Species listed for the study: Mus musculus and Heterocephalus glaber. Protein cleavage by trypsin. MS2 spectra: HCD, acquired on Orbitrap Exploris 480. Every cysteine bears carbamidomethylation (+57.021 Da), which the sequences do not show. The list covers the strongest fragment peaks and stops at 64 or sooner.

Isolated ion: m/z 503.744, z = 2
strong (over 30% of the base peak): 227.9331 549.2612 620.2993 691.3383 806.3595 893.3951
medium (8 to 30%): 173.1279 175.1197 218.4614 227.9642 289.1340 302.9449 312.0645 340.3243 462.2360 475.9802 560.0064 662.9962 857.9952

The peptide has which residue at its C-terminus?
Arginine (R).

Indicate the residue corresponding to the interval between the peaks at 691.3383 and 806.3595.
The distance between the peaks is 115.0212, which fits the residue mass of aspartate (D), 115.0269.

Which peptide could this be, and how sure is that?
LSDAASESAR, 99%

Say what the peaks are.
a2	173.1279
y1	175.1197
y4	462.2360
y5	549.2612
y6	620.2993
y7	691.3383
y8	806.3595
y9	893.3951

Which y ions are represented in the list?
y1, y4, y5, y6, y7, y8 and y9.

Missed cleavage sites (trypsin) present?
None present.